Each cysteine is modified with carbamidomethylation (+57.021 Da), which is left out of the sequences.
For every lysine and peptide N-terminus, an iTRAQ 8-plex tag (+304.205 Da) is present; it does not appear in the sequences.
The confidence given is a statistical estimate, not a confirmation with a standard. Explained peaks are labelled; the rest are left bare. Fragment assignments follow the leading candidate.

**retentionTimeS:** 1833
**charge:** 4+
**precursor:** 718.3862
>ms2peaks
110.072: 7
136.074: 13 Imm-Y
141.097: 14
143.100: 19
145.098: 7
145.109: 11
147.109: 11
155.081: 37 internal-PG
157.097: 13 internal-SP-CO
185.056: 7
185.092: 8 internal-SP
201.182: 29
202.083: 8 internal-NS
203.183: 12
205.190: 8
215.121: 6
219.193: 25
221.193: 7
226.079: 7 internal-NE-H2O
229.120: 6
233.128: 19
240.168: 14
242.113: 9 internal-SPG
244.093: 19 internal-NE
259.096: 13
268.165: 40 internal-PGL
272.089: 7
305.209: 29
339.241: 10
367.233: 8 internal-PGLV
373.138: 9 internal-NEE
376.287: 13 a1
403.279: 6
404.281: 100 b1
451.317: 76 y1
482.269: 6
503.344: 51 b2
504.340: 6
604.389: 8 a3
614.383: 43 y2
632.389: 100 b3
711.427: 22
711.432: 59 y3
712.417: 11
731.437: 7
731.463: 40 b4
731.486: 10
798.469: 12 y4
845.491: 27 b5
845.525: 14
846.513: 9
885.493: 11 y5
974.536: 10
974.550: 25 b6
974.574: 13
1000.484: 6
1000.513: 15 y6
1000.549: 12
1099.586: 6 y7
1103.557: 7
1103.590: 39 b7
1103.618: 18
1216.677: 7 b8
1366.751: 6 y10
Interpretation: VVEVNEELNSSPGLVN[Deamidated]SSPYK
Est. probability: 98%
Elemental formula: C112[13C]14H204N30[15N]2O43
Theoretical neutral mass: 2869.5170 Da
Precursor error: -0.5 ppm
Share of listed intensity explained: 66%
Backbone bonds with an ion: 16 of 20
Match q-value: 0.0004
Order not shown by the fragments: N9-S11, P12-L14

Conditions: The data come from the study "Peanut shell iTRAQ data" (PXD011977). The biological source of the sample is Arachis hypogaea. Sample details: run type: fraction series; material: shell; extract: high-pH reversed-phase peptide fraction; itraq channels: mixed treatment conditions. Proteins were proteolysed with trypsin. Measurements were performed with TripleTOF 5600 as the instrument.